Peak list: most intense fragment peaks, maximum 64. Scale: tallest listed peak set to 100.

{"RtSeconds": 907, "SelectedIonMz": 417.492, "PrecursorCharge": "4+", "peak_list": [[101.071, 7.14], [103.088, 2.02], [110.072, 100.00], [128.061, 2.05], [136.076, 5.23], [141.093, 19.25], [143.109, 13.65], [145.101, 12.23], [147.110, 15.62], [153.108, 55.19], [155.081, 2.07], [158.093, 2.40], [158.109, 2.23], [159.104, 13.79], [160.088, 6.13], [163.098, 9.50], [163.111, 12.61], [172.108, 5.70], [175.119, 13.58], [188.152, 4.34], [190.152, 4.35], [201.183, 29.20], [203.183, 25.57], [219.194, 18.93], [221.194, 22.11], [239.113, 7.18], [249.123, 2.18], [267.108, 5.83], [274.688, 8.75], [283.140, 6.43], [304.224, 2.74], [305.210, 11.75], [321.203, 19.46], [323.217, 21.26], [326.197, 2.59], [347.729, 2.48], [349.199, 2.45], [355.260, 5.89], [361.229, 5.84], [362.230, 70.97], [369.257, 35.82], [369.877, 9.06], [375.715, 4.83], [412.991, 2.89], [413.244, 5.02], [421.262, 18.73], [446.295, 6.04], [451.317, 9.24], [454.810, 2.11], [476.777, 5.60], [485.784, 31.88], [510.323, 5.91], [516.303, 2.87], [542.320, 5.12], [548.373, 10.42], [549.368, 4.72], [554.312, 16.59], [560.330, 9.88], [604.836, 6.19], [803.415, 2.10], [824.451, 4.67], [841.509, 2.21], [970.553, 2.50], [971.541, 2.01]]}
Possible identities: {"(itraq8)-GPTHEFSK(itraq8)R": "firm"}
Mods: an iTRAQ 8-plex tag on the N-terminus and an iTRAQ 8-plex tag on K8
Chemical formula: C60[13C]14H119N21[15N]2O20
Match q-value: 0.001
Residues whose order the peaks leave open: S7-K8
Marked peaks: 175.12 = y1; 347.73 = y3^2; 841.51 = y4; 421.26 = y4^2; 970.55 = y5; 485.78 = y5^2; 554.31 = y6^2; 369.88 = y6^3; 604.84 = y7^2; 362.23 = b1; 560.33 = b3; 349.20 = b4^2; 158.09 = y1-NH3; 476.78 = y5-H2O^2; 542.32 = b3-H2O; 412.99 = p-H2O^4; 110.07 = imm(H); 305.21 = tag ion; 413.24 = p-H2O^4+i

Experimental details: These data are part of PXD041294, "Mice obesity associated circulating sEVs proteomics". The proteins had been digested by trypsin. Data were collected on Q Exactive.